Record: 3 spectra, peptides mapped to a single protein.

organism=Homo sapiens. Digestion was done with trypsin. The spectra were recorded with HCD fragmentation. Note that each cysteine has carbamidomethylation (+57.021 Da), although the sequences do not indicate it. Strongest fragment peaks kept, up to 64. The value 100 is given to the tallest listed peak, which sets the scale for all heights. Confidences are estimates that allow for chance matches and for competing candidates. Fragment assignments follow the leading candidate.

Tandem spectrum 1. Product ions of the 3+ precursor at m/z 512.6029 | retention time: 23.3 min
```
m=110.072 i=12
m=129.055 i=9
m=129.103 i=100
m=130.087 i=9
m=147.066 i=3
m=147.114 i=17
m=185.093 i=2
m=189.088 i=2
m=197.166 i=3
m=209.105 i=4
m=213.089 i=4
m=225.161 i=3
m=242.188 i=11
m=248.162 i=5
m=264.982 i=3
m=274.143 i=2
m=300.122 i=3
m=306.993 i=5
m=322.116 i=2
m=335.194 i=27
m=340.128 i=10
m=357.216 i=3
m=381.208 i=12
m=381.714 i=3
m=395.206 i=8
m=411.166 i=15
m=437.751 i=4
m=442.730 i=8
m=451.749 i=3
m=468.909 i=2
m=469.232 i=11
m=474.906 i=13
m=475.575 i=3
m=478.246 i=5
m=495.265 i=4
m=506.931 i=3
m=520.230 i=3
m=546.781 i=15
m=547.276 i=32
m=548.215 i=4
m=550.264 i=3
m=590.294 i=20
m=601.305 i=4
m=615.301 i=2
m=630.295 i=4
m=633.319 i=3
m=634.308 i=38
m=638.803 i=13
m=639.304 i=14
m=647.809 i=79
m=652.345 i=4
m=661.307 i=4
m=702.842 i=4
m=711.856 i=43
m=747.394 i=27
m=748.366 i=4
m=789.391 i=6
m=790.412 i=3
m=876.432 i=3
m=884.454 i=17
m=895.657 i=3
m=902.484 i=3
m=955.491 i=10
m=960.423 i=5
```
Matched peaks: 147.114 (y1), 248.162 (y2), 335.194 (y3), 547.276 (y5), 274.143 (y5²⁺), 634.308 (y6), 747.394 (y7), 884.454 (y8), 442.730 (y8²⁺), 955.491 (y9), 478.246 (y9²⁺), 546.781 (y10²⁺), 590.294 (y11²⁺), 647.809 (y12²⁺), 711.856 (y13²⁺), 474.906 (y13³⁺), 242.188 (b2), 357.216 (b3), 652.345 (b6), 395.206 (b7²⁺), 902.484 (b8), 451.749 (b8²⁺), 495.265 (b9²⁺), 601.305 (b11²⁺), 129.103 (y1-H2O), 130.087 (y1-NH3), 638.803 (y12-H2O²⁺), 225.161 (b2-NH3), 506.931 (prec-NH3³⁺), 185.093 (internal SP), 189.088 (internal ST), 209.105 (internal HA), 213.089 (internal PD), 300.122 (internal SPD), 322.116 (internal DSH-H2O), 340.128 (internal DSH), 411.166 (internal DSHA), 110.072 (immonium H), 639.304 (y12-H2O²⁺ isotope)
Potential peptides: {"LKDSHAHLSPDSTK": 0.99}

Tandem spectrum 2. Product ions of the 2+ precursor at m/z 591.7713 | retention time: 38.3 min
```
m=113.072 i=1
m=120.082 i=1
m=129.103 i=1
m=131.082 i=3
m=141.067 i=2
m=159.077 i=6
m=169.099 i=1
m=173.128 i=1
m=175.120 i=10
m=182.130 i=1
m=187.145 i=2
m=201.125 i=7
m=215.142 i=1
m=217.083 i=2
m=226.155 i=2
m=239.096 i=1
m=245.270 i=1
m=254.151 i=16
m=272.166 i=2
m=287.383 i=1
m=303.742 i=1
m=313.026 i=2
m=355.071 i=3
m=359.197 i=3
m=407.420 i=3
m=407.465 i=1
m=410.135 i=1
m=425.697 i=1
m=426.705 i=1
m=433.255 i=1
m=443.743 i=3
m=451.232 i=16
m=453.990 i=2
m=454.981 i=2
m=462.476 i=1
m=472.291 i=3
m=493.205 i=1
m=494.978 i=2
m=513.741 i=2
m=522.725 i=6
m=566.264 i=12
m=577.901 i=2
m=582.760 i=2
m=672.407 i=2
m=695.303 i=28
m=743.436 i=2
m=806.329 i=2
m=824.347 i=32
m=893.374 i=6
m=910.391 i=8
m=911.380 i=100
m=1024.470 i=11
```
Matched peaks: 175.120 (y1), 451.232 (y3), 566.264 (y4), 695.303 (y5), 824.347 (y6), 911.380 (y7), 1024.470 (y8), 159.077 (b2), 272.166 (b3), 359.197 (b4), 806.329 (y6-H2O), 893.374 (y7-H2O), 141.067 (b2-H2O), 254.151 (b3-H2O), 131.082 (a2), 582.760 (prec-H2O²⁺), 173.128 (internal IS-CO), 187.145 (internal TI-CO), 201.125 (internal IS), 215.142 (internal TI), 217.083 (internal SQ[+0.9840]), 120.082 (immonium F)
Potential peptides: {"GTISQ[+0.9840]EDFER": 0.99}

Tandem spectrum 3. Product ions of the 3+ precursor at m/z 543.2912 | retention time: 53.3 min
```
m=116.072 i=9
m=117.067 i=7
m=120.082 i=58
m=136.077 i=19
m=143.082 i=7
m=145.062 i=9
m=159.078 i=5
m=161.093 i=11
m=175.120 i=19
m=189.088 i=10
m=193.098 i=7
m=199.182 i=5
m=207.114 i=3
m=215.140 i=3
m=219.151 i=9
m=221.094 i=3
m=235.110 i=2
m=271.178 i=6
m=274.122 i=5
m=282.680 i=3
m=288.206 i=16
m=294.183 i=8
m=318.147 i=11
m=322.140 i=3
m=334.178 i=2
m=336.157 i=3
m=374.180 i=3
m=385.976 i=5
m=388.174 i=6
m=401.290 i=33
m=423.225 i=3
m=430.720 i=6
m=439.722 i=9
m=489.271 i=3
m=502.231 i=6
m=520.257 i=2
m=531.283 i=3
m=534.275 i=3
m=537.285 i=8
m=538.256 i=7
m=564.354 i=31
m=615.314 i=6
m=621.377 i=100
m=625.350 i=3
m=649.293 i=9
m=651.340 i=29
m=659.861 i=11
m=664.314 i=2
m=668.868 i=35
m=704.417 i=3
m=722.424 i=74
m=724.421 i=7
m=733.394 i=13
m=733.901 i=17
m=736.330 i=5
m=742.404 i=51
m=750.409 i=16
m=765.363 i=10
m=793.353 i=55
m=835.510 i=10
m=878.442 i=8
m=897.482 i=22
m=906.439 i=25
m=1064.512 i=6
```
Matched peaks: 175.120 (y1), 288.206 (y2), 401.290 (y3), 564.354 (y4), 282.680 (y4²⁺), 621.377 (y5), 722.424 (y6), 835.510 (y7), 625.350 (y10²⁺), 668.868 (y11²⁺), 742.404 (y12²⁺), 145.062 (b2), 664.314 (b6), 793.353 (b7), 906.439 (b8), 1064.512 (b10), 271.178 (y2-NH3), 704.417 (y6-H2O), 659.861 (y11-H2O²⁺), 733.394 (y12-H2O²⁺), 274.122 (b3-H2O), 388.174 (b7-H2O²⁺), 117.067 (a2), 765.363 (a7), 878.442 (a8), 537.285 (prec-H2O³⁺), 159.078 (internal TG), 193.098 (internal GY-CO), 207.114 (internal SF-CO), 215.140 (internal LT), 221.094 (internal GY), 235.110 (internal SF), 322.140 (internal SFS), 334.178 (internal GYL), 502.231 (internal SREE), 520.257 (internal FSRE), 120.082 (immonium F), 136.077 (immonium Y), 733.901 (y12-H2O²⁺ isotope)
Potential peptides: {"GSFSREELTGYLLR": 0.99}

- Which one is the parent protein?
  RAS guanyl-releasing protein 4 (RASGRP4, Q8TDF6).

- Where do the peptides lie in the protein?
  LKDSHAHLSPDSTK (305-318), GTISQEDFER (484-493), GSFSREELTGYLLR (514-527).

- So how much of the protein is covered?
  A total of 38 of 673 residues (6%).